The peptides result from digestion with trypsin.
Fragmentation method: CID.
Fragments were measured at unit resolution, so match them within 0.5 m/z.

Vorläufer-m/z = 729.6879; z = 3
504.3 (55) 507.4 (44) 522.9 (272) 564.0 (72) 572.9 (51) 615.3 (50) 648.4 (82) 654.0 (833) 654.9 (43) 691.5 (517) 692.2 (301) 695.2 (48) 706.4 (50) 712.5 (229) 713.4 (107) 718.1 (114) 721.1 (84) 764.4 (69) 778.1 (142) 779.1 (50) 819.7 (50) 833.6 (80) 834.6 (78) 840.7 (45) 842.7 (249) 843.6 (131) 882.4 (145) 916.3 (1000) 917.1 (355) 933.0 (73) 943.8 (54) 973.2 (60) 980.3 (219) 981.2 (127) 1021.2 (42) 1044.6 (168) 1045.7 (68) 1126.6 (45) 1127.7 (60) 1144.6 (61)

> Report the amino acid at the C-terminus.
Lysine (K)

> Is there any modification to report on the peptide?
No.

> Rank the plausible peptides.
DIKFEMPYEEAKEWMLK (prob. 99%)

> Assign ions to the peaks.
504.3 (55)[b4] 507.4 (44)[unknown] 522.9 (272)[unknown] 564.0 (72)[unknown] 572.9 (51)[unknown] 615.3 (50)[b5-H2O] 648.4 (82)[unknown] 654.0 (833)[y15 3+] 654.9 (43)[unknown] 691.5 (517)[y16 3+] 692.2 (301)[unknown] 695.2 (48)[unknown] 706.4 (50)[y5] 712.5 (229)[y11 2+] 713.4 (107)[unknown] 718.1 (114)[unknown] 721.1 (84)[unknown] 764.4 (69)[b6] 778.1 (142)[y12 2+] 779.1 (50)[unknown] 819.7 (50)[unknown] 833.6 (80)[unknown] 834.6 (78)[unknown] 840.7 (45)[unknown] 842.7 (249)[y13 2+] 843.6 (131)[unknown] 882.4 (145)[unknown] 916.3 (1000)[y14 2+] 917.1 (355)[unknown] 933.0 (73)[unknown] 943.8 (54)[unknown] 973.2 (60)[unknown] 980.3 (219)[y15 2+] 981.2 (127)[unknown] 1021.2 (42)[b16 2+] 1044.6 (168)[unknown] 1045.7 (68)[unknown] 1126.6 (45)[unknown] 1127.7 (60)[unknown] 1144.6 (61)[unknown]

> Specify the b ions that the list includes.
b4, b6 and b16.